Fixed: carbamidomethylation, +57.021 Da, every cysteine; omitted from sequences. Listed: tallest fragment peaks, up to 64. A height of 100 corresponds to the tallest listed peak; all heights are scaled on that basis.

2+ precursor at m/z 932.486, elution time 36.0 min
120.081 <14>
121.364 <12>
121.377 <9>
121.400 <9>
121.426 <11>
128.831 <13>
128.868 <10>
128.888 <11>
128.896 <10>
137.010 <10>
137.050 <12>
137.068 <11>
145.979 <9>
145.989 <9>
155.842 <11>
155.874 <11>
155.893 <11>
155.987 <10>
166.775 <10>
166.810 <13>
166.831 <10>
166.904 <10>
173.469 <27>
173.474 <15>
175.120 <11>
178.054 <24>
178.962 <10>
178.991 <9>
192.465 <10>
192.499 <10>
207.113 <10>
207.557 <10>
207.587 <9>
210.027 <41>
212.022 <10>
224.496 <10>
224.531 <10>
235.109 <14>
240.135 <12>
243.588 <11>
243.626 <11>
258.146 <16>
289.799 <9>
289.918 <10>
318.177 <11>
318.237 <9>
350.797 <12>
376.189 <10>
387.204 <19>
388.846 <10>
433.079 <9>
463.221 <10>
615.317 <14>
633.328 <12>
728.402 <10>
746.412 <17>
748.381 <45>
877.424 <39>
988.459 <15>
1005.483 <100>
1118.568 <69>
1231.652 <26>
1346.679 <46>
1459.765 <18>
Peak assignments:
175.120 y1 +R
748.381 y7
877.424 y8 +E
1005.483 y9 +Q
1118.568 y10 +I
1231.652 y11 +L
1346.679 y12 +D
1459.765 y13 +L
258.146 b3 +GLS
633.328 b6 +FLD
746.412 b7 +L
988.459 y9-NH3
240.135 b3-H2O
387.204 b4-H2O
615.317 b6-H2O
728.402 b7-H2O
207.113 SF-CO internal
235.109 SF internal
376.189 FLD internal
463.221 SFLD internal
120.081 imm F
Candidates:
* GLSFLDLIQEGNTGLMR, 0.99
Modified residues: none
Theoretical neutral mass: 1862.9560 Da
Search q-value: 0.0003
Protein: RNA polymerase sigma factor SigA (rpoD, Q1PW65)
Location: 331-347
Species: Kuenenia stuttgartiensis

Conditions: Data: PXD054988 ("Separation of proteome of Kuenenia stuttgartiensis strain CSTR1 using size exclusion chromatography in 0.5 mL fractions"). The sample originates from Candidatus Kuenenia stuttgartensis. The sample: run type: fraction series; strain: CSTR1; material: cell extract; extract: size exclusion fraction F3 (0.5 mL); fraction: F3. enzyme=trypsin. Instrument = Orbitrap Fusion; fragmentation = HCD.